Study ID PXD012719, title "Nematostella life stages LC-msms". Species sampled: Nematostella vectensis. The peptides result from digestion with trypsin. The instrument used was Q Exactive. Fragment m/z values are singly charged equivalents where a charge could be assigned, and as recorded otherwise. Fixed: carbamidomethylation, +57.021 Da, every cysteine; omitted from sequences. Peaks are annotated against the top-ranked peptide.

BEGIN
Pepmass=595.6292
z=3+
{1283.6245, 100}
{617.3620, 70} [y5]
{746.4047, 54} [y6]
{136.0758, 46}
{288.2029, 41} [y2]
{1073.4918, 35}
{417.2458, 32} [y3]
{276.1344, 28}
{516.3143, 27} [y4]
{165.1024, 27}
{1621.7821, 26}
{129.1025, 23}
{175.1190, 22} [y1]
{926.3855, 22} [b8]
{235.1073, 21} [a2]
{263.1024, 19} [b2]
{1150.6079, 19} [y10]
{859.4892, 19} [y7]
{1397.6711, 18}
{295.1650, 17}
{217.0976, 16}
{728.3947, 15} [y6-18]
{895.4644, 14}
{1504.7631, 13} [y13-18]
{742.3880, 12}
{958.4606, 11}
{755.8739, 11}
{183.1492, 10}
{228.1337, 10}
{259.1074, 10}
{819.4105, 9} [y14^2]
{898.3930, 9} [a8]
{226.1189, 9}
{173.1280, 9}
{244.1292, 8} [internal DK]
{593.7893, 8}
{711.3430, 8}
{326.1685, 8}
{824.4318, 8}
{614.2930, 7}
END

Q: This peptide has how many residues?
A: It has 15 residues.

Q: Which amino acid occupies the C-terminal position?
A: R, arginine.

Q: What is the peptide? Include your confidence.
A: FDEDKSGFLETVELR [almost certain, 99%]

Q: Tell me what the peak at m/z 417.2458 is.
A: Peak m/z 417.2458 -> y3: the last 3 residues (ELR), charge 1+.

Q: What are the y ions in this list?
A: y1, y2, y3, y4, y5, y6, y7, y10 and y14.